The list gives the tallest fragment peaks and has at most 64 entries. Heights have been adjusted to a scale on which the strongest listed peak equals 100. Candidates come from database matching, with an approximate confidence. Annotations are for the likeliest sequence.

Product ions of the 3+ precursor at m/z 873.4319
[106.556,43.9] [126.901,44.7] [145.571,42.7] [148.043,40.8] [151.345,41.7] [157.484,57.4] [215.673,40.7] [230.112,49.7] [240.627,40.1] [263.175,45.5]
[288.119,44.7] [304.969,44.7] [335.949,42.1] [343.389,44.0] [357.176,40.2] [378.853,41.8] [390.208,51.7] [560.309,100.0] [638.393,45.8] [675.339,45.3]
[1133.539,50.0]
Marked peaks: 390.208 -> y3 +SNR[+14.0157]; 560.309 -> y5 +GI; 675.339 -> y6 +D; 1133.539 -> y10; 288.119 -> b3 +ATD; 357.176 -> internal DLQ
Best candidate: ATDLQSIQDEISALTDEIDGISNR[+14.0157]
Reliability: outside chance, 35%

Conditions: Material from Bacillus subtilis subsp. subtilis str. 168 was analysed. Cleavage enzyme: trypsin. Note that the instrument was Q Exactive.